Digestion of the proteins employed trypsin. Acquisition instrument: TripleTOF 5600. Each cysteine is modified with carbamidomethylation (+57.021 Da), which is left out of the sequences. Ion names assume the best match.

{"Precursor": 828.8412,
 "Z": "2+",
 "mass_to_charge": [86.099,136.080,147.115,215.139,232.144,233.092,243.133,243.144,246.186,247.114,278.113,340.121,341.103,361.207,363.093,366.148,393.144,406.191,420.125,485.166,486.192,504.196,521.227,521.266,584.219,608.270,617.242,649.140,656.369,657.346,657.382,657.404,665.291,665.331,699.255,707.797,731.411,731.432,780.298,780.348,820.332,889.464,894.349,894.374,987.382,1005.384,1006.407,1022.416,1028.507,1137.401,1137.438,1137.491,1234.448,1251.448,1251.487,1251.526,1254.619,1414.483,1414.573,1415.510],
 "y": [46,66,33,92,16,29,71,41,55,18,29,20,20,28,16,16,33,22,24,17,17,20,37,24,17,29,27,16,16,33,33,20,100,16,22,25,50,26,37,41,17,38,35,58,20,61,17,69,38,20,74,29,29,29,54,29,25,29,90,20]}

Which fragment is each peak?
86.10 imm L/I
147.12 y1
215.14 a2
243.13 b2
246.19 y2
278.11 int YN
361.21 y3
406.19 b3
608.27 y5
617.24 y11-H2O²⁺
665.29 y6
699.26 y12-NH3²⁺
820.33 precursor-NH3²⁺
894.37 y8
1005.38 y9-NH3
1022.42 y9
1137.44 y10
1234.45 y11-NH3
1251.49 y11
1414.57 y12

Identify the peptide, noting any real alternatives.
IEYNDQNDGSCDVK (near certain)

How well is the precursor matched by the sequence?
From the calculated m/z, 828.8439, an error of -3.3 ppm follows.

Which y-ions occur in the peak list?
y1, y2, y3, y5, y6, y8, y9, y10, y11 and y12.

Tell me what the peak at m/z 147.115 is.
For m/z 147.115, the assignment is y1: the last residue (K), charge 1+.